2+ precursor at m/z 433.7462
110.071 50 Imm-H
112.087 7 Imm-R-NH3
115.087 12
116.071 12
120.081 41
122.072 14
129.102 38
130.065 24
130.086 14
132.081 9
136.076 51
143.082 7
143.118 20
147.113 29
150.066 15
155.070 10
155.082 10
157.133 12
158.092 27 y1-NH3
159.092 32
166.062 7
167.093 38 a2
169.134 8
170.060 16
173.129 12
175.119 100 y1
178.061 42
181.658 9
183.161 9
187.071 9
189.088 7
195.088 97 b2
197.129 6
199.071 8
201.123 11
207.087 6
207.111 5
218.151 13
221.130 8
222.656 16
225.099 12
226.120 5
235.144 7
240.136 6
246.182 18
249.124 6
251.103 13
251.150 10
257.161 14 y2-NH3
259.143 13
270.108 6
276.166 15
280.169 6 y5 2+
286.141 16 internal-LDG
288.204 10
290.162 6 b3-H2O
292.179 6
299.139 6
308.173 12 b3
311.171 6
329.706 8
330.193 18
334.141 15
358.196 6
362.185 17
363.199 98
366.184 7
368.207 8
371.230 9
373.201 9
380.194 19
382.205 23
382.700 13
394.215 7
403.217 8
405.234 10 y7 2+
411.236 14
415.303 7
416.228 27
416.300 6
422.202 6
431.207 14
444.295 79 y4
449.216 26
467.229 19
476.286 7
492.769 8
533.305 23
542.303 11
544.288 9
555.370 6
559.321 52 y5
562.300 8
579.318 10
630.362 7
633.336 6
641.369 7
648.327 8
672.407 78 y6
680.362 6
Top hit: GHLDGIVR (prob. 0.70)
Apparently also in the isolation window: ELHSIADGLSTR [z=3] - 276.17 (y2), 363.20 (y3), 380.19 (b3), 467.23 (b4), 476.29 (y4), 533.31 (y5)

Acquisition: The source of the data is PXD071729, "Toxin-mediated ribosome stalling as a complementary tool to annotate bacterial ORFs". Taxonomy: Mycobacterium tuberculosis H37Rv. Digest: trypsin. Data acquired on Orbitrap Eclipse.